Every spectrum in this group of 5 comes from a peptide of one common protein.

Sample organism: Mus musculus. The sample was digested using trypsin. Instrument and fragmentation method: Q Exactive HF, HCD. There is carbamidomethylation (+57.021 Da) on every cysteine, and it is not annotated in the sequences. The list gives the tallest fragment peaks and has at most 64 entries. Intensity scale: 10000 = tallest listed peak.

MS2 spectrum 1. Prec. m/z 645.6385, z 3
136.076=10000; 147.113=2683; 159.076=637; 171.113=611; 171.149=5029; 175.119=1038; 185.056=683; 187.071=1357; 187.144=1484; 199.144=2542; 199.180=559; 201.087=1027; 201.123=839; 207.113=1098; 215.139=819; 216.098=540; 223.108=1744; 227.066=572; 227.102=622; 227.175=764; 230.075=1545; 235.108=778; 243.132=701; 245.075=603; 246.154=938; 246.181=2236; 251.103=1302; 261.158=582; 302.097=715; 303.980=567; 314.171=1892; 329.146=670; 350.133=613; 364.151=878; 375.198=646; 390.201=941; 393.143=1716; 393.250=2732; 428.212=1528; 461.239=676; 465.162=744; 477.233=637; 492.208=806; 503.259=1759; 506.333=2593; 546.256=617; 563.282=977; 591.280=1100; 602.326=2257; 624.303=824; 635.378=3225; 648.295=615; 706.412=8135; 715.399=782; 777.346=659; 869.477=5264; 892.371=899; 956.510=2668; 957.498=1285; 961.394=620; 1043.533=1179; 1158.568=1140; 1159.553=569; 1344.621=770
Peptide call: VVNDYGEDSSYAELFVK
ID confidence: 99%
Annotation: imm. Y at 136.076, y1 at 147.113, int(GE-CO) at 159.076, a2 at 171.149, int(GE) at 187.071, b2 at 199.144, int(AE) at 201.087, int(YA-CO) at 207.113, int(EL-CO) at 215.139, int(SY-CO) at 223.108, int(ED-H2O) at 227.066, int(ND) at 230.075, int(YA) at 235.108, int(EL) at 243.132, int(ED) at 245.075, y2 at 246.181, int(SY) at 251.103, int(LF) at 261.158, int(GED) at 302.097, int(AEL) at 314.171, int(VND) at 329.146, int(YGE) at 350.133, int(YAE) at 364.151, int(ELF) at 390.201, int(NDY) at 393.143, y3 at 393.250, b4 at 428.212, int(AELF) at 461.239, int(DYGE) at 465.162, int(YAEL) at 477.233, int(VNDY) at 492.208, y4 at 506.333, a5 at 563.282, b5 at 591.280, y5 at 635.378, b6 at 648.295, y6 at 706.412, b7 at 777.346, y7 at 869.477, b8 at 892.371, y8 at 956.510, b9-H2O at 961.394, y9 at 1043.533, y10 at 1158.568, y12 at 1344.621

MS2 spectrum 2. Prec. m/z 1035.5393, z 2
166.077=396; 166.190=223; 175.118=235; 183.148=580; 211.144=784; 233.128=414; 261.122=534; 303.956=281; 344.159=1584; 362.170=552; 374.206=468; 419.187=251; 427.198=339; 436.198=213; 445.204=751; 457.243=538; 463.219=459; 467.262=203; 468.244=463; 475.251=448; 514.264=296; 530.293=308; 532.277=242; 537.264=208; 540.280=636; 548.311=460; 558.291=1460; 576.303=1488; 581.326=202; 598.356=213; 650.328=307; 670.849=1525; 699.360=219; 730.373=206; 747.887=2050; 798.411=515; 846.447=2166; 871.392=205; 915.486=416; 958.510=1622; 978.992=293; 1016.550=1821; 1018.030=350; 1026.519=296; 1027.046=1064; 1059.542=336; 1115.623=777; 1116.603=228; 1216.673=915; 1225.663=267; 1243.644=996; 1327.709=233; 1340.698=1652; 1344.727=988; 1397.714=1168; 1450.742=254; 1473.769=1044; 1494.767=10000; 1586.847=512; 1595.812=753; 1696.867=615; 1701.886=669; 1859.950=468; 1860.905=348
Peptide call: LPYTTPGPPSTPWVSNVTR
ID confidence: 99%
Annotation: y1 at 175.118, a2 at 183.148, b2 at 211.144, int(PY-CO) at 233.128, int(PY) at 261.122, int(PYT-H2O) at 344.159, int(PYT) at 362.170, b3 at 374.206, b4-H2O at 457.243, int(PYTT) at 463.219, b4 at 475.251, int(PGPPST) at 537.264, a5 at 548.311, b5-H2O at 558.291, b5 at 576.303, y12²⁺ at 670.849, y13²⁺ at 699.360, b7 at 730.373, y14²⁺ at 747.887, y15²⁺ at 798.411, y8 at 958.510, y18²⁺ at 978.992, prec-H2O²⁺ at 1026.519, y9 at 1059.542, y11 at 1243.644, y12 at 1340.698, y13 at 1397.714, b14 at 1494.767, y15 at 1595.812, y16 at 1696.867
Probable co-eluting peptide: QLKDIEQTVGLPVTLTCR (2+), giving y3 at 436.198, b5 at 598.356, y5 at 650.328, y7 at 846.447, y9 at 1016.550, y10 at 1115.623, y11 at 1216.673, y12 at 1344.727, y13 at 1473.769, y14 at 1586.847, y15 at 1701.886

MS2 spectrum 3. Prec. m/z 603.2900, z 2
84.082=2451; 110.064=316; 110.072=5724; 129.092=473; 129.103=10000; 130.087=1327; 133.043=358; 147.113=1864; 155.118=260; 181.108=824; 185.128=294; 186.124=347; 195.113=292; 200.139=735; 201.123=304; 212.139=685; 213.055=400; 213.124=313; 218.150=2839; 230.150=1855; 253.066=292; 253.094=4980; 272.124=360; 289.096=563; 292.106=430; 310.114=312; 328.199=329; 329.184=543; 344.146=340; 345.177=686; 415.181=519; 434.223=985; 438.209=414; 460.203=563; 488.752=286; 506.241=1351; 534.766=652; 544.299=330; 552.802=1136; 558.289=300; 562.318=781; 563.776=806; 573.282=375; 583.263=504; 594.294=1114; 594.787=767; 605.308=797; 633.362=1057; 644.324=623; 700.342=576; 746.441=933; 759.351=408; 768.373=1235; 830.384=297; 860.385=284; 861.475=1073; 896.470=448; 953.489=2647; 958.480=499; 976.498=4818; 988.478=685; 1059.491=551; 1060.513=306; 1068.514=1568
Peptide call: HDGKYVCQAK
ID confidence: 99%
Annotation: imm. K-NH3 at 84.082, imm. H at 110.072, y1-H2O at 129.103, y1-NH3 at 130.087, imm. C(cam) at 133.043, y1 at 147.113, int(GK) at 186.124, y2-H2O at 200.139, y2-NH3 at 201.123, y2 at 218.150, b2 at 253.094, int(CQ) at 289.096, b3-H2O at 292.106, b3 at 310.114, y3-H2O at 328.199, y3-NH3 at 329.184, b4 at 438.209, y4 at 506.241, y9²⁺ at 534.766, b5-H2O at 583.263, prec-H2O²⁺ at 594.294, y5 at 605.308, b6 at 700.342, y6 at 768.373, y7 at 896.470, y8 at 953.489, y9 at 1068.514
Probable co-eluting peptide: TKDDLAKSEAK (2+), giving b2 at 230.150, b3 at 345.177, y4 at 434.223, b4 at 460.203, y5 at 562.318, y6 at 633.362, b6 at 644.324, y7 at 746.441, y8 at 861.475, y9 at 976.498

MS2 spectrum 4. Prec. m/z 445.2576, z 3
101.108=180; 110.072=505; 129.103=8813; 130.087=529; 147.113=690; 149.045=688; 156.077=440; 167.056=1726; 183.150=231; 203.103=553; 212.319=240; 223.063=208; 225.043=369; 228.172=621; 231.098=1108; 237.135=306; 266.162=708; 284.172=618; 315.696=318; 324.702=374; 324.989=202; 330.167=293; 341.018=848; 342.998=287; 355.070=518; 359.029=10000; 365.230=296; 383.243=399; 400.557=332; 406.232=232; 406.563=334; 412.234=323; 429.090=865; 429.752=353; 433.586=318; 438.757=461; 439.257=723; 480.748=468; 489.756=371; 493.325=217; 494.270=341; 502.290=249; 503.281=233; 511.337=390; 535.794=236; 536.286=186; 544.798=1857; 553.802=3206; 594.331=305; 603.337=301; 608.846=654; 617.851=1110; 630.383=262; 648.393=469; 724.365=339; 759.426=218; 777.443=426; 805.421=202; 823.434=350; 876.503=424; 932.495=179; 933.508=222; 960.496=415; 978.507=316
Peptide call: VKTEVEHKVHK
ID confidence: 99%
Annotation: imm. K at 101.108, imm. H at 110.072, y1-H2O at 129.103, y1-NH3 at 130.087, y1 at 147.113, b2 at 228.172, y2-H2O at 266.162, y2 at 284.172, y5²⁺ at 324.702, int(TEV) at 330.167, y3-H2O at 365.230, y3 at 383.243, y10³⁺ at 412.234, y7-H2O²⁺ at 429.752, y7²⁺ at 438.757, prec-H2O³⁺ at 439.257, y4-H2O at 493.325, y8-H2O²⁺ at 494.270, int(HKVH) at 502.290, y8²⁺ at 503.281, y4 at 511.337, y9-H2O²⁺ at 544.798, y9²⁺ at 553.802, b10²⁺ at 594.331, y10-H2O²⁺ at 608.846, y10²⁺ at 617.851, y5 at 648.393, y6-H2O at 759.426, y6 at 777.443, b7-H2O at 805.421, b7 at 823.434, y7 at 876.503, b8-H2O at 933.508

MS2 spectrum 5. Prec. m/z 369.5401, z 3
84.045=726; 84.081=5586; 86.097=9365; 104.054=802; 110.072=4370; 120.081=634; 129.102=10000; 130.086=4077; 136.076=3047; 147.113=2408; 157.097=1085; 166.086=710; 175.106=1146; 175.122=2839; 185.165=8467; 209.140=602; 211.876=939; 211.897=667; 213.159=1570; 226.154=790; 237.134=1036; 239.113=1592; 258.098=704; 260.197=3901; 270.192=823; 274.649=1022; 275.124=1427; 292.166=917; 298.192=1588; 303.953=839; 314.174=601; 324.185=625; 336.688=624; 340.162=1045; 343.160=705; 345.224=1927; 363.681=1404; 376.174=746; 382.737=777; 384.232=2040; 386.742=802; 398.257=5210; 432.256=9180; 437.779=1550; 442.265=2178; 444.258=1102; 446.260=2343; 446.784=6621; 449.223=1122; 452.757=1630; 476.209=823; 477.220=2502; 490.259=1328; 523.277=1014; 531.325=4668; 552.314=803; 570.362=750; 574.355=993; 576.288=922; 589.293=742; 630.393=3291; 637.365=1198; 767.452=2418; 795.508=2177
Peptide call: TTHHVVSGLR
ID confidence: 99%
Annotation: imm. L/I at 86.097, imm. H at 110.072, a2 at 175.106, y1 at 175.122, b4²⁺ at 239.113, y2-H2O at 270.192, b3 at 340.162, y3 at 345.224, int(THH) at 376.174, y7²⁺ at 384.232, y4 at 432.256, a4 at 449.223, y8²⁺ at 452.757, b4 at 477.220, y5 at 531.325, b5 at 576.288, y6 at 630.393, y7 at 767.452

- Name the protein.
  Titin (Ttn, A2ASS6).